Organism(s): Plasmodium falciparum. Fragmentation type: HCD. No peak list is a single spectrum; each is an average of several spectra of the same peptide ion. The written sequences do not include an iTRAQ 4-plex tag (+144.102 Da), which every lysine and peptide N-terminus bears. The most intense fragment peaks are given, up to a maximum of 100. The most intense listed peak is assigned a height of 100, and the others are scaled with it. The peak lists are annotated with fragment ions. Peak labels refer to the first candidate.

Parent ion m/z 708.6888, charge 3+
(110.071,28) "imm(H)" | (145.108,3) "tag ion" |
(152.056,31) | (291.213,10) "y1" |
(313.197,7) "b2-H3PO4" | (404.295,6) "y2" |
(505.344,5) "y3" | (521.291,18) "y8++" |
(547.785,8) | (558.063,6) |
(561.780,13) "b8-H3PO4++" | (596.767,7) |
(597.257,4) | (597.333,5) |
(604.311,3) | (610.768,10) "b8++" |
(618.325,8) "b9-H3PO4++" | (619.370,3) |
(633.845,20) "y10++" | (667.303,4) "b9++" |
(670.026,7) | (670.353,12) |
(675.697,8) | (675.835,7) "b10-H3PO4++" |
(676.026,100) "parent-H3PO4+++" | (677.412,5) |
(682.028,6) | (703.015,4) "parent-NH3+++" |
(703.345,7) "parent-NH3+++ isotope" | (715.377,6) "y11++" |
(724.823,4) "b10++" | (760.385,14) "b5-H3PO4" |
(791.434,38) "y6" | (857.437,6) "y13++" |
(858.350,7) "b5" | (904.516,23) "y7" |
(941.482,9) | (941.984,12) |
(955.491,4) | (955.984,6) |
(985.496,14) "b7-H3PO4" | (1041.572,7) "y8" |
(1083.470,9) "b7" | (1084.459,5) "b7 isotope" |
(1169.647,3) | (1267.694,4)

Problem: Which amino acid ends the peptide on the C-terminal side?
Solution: Lysine [K].

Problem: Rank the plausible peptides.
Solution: S[+79.9663]VHFYPQHLDGNTLK
Conf.: 0.99
Lower-ranked matches: none close

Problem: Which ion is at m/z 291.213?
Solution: Identity of m/z 291.213: y1 - the last residue (K), charge 1+.

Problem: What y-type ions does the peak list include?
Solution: y1, y2, y3, y6, y7, y8, y10, y11 and y13.

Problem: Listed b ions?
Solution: b5, b7, b8, b9 and b10.